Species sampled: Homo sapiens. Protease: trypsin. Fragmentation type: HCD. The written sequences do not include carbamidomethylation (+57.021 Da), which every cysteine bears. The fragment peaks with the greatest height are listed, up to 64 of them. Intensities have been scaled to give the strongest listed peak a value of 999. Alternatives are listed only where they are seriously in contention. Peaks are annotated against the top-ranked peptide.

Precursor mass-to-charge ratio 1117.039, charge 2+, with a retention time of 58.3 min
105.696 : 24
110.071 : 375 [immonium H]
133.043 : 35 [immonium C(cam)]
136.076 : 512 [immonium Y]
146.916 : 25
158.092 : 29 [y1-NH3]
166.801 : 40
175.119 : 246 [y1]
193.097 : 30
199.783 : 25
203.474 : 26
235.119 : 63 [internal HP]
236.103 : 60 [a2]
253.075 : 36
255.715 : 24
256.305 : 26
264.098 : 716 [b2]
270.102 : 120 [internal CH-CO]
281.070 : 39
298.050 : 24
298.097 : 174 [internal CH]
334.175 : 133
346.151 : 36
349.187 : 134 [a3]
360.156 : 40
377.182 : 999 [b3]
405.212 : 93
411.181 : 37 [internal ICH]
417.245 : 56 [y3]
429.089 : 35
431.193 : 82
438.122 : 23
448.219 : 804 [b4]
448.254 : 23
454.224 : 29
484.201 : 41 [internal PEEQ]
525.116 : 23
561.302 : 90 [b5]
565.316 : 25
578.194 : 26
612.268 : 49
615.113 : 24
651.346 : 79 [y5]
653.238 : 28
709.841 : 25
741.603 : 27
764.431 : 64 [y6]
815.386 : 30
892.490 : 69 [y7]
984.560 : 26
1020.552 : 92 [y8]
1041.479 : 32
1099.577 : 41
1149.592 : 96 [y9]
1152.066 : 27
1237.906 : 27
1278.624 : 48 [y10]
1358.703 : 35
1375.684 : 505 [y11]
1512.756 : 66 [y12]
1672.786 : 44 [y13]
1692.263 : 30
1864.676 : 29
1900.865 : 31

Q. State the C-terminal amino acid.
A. Arginine (R).

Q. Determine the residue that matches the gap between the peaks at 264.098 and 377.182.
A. For a gap of 113.084, the match is leucine or isoleucine (L/I), with residue mass 113.084.

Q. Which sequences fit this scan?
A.
* [Carbamyl]-GYLAICHPEEQQLSFIER [0.99]

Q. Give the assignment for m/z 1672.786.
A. What appears at m/z 1672.786 is y13, namely the last 13 residues (CHPEEQQLSFIER), charge 1+.

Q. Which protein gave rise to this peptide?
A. Transformation/transcription domain-associated protein (TRRAP, Q9Y4A5), residues 2889 to 2906.